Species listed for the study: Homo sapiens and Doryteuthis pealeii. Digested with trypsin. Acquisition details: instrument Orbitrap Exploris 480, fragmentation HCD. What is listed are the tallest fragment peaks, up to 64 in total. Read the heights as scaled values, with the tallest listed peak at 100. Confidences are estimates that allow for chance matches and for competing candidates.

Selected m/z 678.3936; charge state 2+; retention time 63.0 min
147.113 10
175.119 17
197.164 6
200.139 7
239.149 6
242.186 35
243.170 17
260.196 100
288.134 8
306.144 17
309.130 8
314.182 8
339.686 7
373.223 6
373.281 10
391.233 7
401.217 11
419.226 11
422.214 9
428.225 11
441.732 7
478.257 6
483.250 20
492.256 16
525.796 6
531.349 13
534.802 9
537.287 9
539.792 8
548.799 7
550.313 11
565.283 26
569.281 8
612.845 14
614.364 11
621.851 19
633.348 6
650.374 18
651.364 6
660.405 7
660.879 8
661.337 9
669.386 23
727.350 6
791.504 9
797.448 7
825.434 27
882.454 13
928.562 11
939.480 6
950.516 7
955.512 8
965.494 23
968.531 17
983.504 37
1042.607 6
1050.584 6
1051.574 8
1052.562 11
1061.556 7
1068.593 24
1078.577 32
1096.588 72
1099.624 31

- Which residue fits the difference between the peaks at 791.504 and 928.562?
  The distance between the peaks is 137.058, which fits the residue mass of histidine (H), 137.059.

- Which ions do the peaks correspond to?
  y2 +KL 260.20
y3 +L 373.28
y5 +GT 531.35
y7 +LF 791.50
y8 +H 928.56
y9 +N 1042.61
y10 +G 1099.62
y10²⁺ 550.31
y11²⁺ +K 614.36
b4 314.18
b5 +N 428.23
b6 +H 565.28
b7²⁺ +L 339.69
b8 +F 825.43
b9 +G 882.45
b9²⁺ 441.73
b10 +T 983.50
b10²⁺ 492.26
b11 +L 1096.59
b11²⁺ 548.80
b12²⁺ +K 612.85
y2-H2O 242.19
y2-NH3 243.17
y6-H2O 660.41
b3-H2O 239.15
b7-NH3 661.34
b10-H2O 965.49
b10-H2O²⁺ 483.25
b11-H2O 1078.58
b11-H2O²⁺ 539.79
a6 537.29
a10 955.51
a11 1068.59
precursor-H2O²⁺ 669.39
internal AK 200.14
internal FGT-H2O 288.13
internal FGT 306.14
internal GNH 309.13
internal LFGT 419.23
internal GNHL 422.21

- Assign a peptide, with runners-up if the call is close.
    GAKGNHLFGTLKL, probability 0.99

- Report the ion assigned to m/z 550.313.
  Peak m/z 550.313 -> y10²⁺: the last 10 residues (GNHLFGTLKL), charge 2+.

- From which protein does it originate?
  Calexcitin (cex, O76764, Doryteuthis pealeii), residues 179 to 191; the same sequence is also encoded elsewhere (other genes: 1).